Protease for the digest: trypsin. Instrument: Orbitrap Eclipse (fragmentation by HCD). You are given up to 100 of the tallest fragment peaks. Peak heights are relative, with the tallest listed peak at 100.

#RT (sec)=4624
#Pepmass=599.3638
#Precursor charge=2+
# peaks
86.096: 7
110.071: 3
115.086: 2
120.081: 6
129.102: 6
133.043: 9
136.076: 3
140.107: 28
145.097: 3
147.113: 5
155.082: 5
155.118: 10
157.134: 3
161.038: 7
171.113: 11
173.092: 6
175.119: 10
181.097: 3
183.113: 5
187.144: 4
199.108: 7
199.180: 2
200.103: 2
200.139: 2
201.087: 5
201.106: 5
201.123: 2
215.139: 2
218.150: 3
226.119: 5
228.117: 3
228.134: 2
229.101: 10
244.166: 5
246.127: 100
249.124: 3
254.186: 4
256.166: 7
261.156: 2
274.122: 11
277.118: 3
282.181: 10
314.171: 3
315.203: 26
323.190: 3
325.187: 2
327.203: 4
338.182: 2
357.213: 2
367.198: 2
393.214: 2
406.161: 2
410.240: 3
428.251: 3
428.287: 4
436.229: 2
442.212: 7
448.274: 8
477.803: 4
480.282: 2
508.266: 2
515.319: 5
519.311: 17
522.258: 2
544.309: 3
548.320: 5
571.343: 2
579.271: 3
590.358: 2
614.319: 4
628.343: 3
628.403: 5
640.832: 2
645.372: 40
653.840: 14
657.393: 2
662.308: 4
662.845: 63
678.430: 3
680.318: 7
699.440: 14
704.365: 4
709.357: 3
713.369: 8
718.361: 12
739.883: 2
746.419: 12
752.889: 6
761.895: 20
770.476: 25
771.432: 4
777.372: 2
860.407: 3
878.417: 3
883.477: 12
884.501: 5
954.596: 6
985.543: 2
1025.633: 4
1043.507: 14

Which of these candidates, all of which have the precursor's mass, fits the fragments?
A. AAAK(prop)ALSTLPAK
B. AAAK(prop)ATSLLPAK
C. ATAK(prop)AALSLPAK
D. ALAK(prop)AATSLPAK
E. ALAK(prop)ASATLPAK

Result: C, ATAK(prop)AALSLPAK. How many b and y ions match? 4 for A, 5 for B, 13 for C, 6 for D and 5 for E.

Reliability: 90%
Fragment annotation: 315.203 -> y3+, 770.476 -> y8+, 699.440 -> y7+, 86.096 -> imm(L/I), 954.596 -> y9+, 129.102 -> y1-H2O+, 173.092 -> b2+, 155.082 -> b2-H2O+, 628.403 -> y6+, 515.319 -> y5+, 147.113 -> y1+, 226.119 -> b3-H2O+, 1025.633 -> y10+, 477.803 -> y9++, 428.287 -> y4+, 145.097 -> a2+, 410.240 -> b4-H2O+, 218.150 -> y2+, 428.251 -> b4+, 590.358 -> parent-H2O++, 200.139 -> y2-H2O+, 201.123 -> y2-NH3+